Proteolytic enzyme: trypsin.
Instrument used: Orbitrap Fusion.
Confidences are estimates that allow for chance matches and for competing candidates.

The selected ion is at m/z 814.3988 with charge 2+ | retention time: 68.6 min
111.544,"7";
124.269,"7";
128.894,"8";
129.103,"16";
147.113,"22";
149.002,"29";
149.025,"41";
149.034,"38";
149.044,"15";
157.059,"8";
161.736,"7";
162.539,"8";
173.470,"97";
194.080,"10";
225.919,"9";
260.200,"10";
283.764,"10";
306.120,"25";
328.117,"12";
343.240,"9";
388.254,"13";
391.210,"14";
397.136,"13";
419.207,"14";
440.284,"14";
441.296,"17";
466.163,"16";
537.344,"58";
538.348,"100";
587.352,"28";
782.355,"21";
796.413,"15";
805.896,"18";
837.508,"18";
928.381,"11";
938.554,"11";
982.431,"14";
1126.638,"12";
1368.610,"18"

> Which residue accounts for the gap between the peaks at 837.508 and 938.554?
The step is 101.046; threonine (T) has residue mass 101.048 and matches it.

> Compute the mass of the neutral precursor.
1626.783 Da, obtained as 2 × (m/z − 1.00728).

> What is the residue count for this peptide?
15 amino acid residues.

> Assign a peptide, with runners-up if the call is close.
[-17.0265]-QDTSSSTTHLAQQLK
Estimated probability: 99%

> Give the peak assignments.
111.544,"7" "n/a";
124.269,"7" "n/a";
128.894,"8" "n/a";
129.103,"16" "y1-18";
147.113,"22" "y1";
149.002,"29" "n/a";
149.025,"41" "n/a";
149.034,"38" "n/a";
149.044,"15" "n/a";
157.059,"8" "n/a";
161.736,"7" "n/a";
162.539,"8" "n/a";
173.470,"97" "n/a";
194.080,"10" "n/a";
225.919,"9" "n/a";
260.200,"10" "y2";
283.764,"10" "n/a";
306.120,"25" "n/a";
328.117,"12" "b3";
343.240,"9" "n/a";
388.254,"13" "y3";
391.210,"14" "n/a";
397.136,"13" "b4-18";
419.207,"14" "n/a";
440.284,"14" "n/a";
441.296,"17" "n/a";
466.163,"16" "n/a";
537.344,"58" "n/a";
538.348,"100" "n/a";
587.352,"28" "y5";
782.355,"21" "n/a";
796.413,"15" "n/a";
805.896,"18" "parent-17^2";
837.508,"18" "y7";
928.381,"11" "b9";
938.554,"11" "y8";
982.431,"14" "n/a";
1126.638,"12" "y10";
1368.610,"18" "b13"